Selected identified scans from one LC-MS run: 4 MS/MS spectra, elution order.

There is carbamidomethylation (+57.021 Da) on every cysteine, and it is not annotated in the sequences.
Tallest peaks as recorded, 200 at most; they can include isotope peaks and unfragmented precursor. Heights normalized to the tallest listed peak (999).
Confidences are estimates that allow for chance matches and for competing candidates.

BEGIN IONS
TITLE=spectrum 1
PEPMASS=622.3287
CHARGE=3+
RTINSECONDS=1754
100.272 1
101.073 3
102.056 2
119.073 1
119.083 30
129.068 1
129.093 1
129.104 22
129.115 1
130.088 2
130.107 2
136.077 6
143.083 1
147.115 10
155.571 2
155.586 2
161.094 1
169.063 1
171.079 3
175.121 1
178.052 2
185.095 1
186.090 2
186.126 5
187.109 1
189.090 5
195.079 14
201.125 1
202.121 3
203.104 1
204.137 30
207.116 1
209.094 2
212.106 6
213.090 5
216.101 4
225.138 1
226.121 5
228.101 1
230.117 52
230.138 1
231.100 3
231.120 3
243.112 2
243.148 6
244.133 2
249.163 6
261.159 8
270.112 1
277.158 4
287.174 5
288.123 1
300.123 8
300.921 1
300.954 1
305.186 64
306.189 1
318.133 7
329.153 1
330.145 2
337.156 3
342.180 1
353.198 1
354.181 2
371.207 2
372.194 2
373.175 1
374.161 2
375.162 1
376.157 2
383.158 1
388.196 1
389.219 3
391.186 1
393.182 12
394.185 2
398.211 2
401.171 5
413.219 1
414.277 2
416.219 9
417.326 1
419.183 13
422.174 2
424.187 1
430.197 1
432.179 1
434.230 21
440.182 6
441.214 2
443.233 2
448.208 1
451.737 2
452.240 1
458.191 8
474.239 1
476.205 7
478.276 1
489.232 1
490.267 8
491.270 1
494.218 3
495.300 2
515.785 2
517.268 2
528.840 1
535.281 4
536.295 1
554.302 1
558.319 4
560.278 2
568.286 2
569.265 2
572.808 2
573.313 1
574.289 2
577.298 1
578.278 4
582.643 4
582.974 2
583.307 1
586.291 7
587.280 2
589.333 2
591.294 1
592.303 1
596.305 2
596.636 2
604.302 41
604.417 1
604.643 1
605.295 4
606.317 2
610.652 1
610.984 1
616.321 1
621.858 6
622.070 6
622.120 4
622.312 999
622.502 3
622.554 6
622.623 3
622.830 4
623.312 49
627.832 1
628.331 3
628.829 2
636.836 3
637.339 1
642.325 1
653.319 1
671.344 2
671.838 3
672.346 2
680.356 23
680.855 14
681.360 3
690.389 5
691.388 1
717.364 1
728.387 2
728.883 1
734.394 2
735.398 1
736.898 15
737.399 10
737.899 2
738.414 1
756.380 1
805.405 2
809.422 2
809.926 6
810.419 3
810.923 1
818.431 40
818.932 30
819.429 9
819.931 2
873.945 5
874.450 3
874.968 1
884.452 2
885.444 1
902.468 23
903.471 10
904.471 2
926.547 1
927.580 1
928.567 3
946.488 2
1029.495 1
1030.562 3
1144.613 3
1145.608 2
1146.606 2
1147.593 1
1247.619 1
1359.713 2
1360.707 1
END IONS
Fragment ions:
147.12: y1
261.16: y2
389.22: y3
490.27: y4
589.33: y5
690.39: y6
805.41: y7
902.47: y8
451.74: y8++
1030.56: y9
515.79: y9++
1144.61: y10
572.81: y10++
636.84: y11++
1359.71: y12
680.36: y12++
736.90: y13++
818.43: y14++
230.12: b2
393.18: b3
129.10: y1-H2O
130.09: y1-NH3
243.15: y2-H2O
244.13: y2-NH3
371.21: y3-H2O
372.19: y3-NH3
884.45: y8-H2O
885.44: y8-NH3
627.83: y11-H2O++
628.33: y11-NH3++
671.34: y12-H2O++
671.84: y12-NH3++
728.39: y13-NH3++
809.42: y14-H2O++
809.93: y14-NH3++
873.95: y15-NH3++
212.11: b2-H2O
213.09: b2-NH3
376.16: b3-NH3
202.12: a2
616.32: precursor-H2O+++
330.15: internal SQN
443.23: internal LSQN
101.07: imm Q
136.08: imm Y
130.11: y1-H2O isotope
231.12: b2 isotope
394.19: b3 isotope
452.24: y8++ isotope
491.27: y4 isotope
573.31: y10++ isotope
628.83: y11-NH3++ isotope
637.34: y11++ isotope
680.86: y12++ isotope
681.36: y12++ 2nd isotope
691.39: y6 isotope
728.88: y13-NH3++ isotope
737.40: y13++ isotope
737.90: y13++ 2nd isotope
818.93: y14++ isotope
819.43: y14++ 2nd isotope
819.93: y14++ 3rd isotope
874.45: y15-NH3++ isotope
903.47: y8 isotope
904.47: y8 2nd isotope
1145.61: y10 isotope
1146.61: y10 2nd isotope
1360.71: y12 isotope
Call: TQYLSQNKPDTVTQNK (very high)
Matched intensity: 21%

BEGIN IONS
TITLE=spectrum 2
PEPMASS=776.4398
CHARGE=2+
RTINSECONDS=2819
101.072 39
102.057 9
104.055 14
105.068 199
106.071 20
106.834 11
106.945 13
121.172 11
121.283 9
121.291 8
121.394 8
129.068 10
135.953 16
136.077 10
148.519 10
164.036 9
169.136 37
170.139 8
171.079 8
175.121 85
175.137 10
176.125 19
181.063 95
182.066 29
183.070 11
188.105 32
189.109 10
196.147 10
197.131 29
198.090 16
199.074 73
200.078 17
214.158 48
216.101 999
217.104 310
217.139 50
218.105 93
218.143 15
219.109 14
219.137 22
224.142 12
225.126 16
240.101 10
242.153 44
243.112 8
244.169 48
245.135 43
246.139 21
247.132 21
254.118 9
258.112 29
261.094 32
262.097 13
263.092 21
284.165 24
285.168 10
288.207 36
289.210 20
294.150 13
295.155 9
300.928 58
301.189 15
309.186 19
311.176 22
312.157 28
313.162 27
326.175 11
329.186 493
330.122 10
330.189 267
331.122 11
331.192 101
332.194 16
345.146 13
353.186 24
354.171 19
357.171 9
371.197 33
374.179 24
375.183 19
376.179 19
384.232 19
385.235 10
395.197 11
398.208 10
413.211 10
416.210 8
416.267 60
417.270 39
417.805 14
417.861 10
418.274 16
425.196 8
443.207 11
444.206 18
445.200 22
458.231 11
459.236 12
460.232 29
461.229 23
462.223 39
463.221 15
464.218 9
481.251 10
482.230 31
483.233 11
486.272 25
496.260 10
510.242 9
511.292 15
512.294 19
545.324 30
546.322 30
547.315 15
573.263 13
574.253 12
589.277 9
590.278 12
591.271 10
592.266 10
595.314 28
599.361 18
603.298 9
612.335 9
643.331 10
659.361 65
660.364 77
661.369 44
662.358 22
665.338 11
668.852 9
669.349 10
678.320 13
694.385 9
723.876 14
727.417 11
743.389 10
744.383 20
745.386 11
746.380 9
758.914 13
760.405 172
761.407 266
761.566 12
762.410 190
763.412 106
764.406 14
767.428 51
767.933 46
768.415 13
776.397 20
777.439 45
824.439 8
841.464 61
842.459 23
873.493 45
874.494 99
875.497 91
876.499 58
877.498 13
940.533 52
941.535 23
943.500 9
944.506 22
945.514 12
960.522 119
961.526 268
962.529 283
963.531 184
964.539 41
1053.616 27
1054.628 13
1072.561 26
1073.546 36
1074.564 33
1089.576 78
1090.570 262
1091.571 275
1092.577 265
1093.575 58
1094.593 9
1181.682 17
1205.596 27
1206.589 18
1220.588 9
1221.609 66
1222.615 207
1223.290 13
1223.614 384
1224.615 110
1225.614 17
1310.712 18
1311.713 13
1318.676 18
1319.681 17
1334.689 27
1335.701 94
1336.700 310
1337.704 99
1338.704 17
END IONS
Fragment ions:
244.17: y2
486.27: y4
599.36: y5
727.42: y6
841.46: y7
940.53: y8
1053.62: y9
1181.68: y10
1310.71: y11
242.15: b2
371.20: b3
612.34: b5
824.44: y7-NH3
224.14: b2-H2O
225.13: b2-NH3
353.19: b3-H2O
354.17: b3-NH3
481.25: b4-H2O
482.23: b4-NH3
595.31: b5-NH3
694.39: b6-NH3
101.07: a1
214.16: a2
767.43: precursor-H2O++
102.06: imm E
483.23: b4-NH3 isotope
767.93: precursor-H2O++ isotope
941.54: y8 isotope
1054.63: y9 isotope
1311.71: y11 isotope
Call: QLEQLVNQLNQPK (high)
Matched intensity: 8%
Probable second peptide in the scan: SQLMESITNEQLR/2 at m/z 774.90, with y1 175.12, b2 216.10, y2 288.21, b3 329.19, y3 416.27, b4 460.23, y6 760.41, y7 873.49, y8 960.52

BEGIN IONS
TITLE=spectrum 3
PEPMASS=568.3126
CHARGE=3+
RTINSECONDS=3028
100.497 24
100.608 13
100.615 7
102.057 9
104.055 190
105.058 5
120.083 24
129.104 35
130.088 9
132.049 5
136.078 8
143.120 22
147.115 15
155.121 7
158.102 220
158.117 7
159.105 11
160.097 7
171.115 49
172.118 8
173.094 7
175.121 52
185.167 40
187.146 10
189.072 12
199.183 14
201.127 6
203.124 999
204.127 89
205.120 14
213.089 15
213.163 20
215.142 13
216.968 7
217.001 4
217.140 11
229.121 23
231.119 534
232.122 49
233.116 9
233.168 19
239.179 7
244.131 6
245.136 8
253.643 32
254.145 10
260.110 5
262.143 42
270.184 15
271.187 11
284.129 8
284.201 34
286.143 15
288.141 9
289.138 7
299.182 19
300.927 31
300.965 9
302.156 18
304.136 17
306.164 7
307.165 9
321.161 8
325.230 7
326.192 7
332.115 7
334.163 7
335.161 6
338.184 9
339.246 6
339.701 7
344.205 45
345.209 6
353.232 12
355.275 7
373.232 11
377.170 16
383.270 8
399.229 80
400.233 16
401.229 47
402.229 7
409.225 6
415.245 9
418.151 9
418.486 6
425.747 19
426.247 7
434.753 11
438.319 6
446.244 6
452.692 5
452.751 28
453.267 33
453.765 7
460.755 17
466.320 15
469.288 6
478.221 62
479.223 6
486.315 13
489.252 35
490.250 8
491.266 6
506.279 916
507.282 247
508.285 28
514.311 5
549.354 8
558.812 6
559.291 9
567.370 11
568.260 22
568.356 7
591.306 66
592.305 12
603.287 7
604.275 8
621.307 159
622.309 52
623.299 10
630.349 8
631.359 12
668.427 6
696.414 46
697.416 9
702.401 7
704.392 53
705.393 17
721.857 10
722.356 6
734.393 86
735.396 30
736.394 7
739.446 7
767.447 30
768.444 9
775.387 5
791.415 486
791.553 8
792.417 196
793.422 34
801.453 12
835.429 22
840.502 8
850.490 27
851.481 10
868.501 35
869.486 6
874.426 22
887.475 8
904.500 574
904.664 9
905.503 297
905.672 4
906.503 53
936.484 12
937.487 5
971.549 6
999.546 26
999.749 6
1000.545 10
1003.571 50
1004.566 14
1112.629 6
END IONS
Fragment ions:
147.12: y1
262.14: y2
377.17: y3
478.22: y4
591.31: y5
704.39: y6
835.43: y7
936.48: y8
353.23: b3
466.32: b4
696.41: b6
767.45: b7
868.50: b8
434.75: b8++
999.55: b9
1112.63: b10
129.10: y1-H2O
130.09: y1-NH3
244.13: y2-H2O
549.35: b5-H2O
339.70: b6-H2O++
850.49: b8-H2O
851.48: b8-NH3
425.75: b8-H2O++
491.27: b9-H2O++
840.50: a8
971.55: a9
102.06: imm E
104.06: imm M
105.06: imm M isotope
426.25: b8-H2O++ isotope
479.22: y4 isotope
592.31: y5 isotope
697.42: b6 isotope
705.39: y6 isotope
768.44: b7 isotope
937.49: y8 isotope
1000.55: b9 isotope
Call: RPVITEATMLITDDK (high)
Matched intensity: 12%
Probable second peptide in the scan: MVLGLDPAYR/2 at m/z 567.81, with y1 175.12, b2 231.12, y2 338.18, b3 344.21, b4 401.23, y3 409.23, y4 506.28, b5 514.31, y5 621.31, y6 734.39, y7 791.42, y8 904.50, y9 1003.57

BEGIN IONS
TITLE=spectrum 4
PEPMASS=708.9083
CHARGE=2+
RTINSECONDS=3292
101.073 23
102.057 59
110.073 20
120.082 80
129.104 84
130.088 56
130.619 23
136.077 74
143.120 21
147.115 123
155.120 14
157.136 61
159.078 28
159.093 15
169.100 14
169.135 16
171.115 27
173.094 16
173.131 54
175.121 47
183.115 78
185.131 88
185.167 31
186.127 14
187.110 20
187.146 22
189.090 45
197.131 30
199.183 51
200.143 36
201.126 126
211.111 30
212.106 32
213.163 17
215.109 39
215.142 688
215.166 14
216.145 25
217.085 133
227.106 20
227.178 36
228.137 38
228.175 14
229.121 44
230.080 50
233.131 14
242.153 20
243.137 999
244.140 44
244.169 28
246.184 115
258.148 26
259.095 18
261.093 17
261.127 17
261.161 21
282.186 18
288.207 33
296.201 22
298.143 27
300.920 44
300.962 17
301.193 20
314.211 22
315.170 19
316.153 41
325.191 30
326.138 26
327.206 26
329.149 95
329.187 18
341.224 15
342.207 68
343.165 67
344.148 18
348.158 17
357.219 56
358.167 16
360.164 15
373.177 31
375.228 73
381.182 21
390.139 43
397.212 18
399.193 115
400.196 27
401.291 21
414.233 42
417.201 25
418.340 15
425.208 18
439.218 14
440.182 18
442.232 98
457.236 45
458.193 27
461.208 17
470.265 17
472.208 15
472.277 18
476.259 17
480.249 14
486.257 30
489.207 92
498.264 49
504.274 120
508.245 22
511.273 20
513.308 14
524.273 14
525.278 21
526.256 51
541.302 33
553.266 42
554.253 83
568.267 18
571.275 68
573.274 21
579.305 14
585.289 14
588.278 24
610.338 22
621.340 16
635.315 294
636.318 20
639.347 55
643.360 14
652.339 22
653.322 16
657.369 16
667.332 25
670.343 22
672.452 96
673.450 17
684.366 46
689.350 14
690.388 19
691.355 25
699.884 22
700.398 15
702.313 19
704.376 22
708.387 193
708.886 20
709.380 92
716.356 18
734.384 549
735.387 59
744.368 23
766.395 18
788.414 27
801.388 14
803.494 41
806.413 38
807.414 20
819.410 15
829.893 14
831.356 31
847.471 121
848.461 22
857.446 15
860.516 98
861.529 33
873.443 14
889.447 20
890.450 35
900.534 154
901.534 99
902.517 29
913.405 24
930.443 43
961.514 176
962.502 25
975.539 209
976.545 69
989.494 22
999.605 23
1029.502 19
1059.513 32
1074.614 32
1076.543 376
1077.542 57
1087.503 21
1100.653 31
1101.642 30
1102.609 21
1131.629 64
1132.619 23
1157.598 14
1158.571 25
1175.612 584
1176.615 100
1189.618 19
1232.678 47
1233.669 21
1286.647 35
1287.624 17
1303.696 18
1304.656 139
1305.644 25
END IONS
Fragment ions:
175.12: y1
288.21: y2
401.29: y3
672.45: y6
803.49: y7
860.52: y8
975.54: y9
1074.61: y10
1131.63: y11
1232.68: y12
1303.70: y13
185.13: b2
643.36: y13-H2O++
325.19: b4-H2O
157.14: a2
700.40: precursor-NH3++
673.45: y6 isotope
976.55: y9 isotope
Call: IATGVDGMGTIILR (high)
Matched intensity: 9%
Probable second peptide in the scan: IEVDNIVMEEVK/2 at m/z 709.38, with y1 147.12, b2 243.14, y2 246.18, b3 342.21, y3 375.23, b4 457.24, y4 504.27, y5 635.32, b6 684.37, y6 734.38, y7 847.47, y8 961.51, y9 1076.54, y10 1175.61, y11 1304.66

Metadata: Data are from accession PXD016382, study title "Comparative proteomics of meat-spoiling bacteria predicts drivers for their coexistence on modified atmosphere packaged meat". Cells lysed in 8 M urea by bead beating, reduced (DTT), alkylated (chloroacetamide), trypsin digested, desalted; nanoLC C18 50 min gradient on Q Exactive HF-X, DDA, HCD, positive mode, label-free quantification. Recorded for this sample: material: bacterial cells; medium: meat simulation medium; time: exponential growth phase. The protease here was trypsin. Instrument: Q Exactive HF-X; fragmentation: HCD.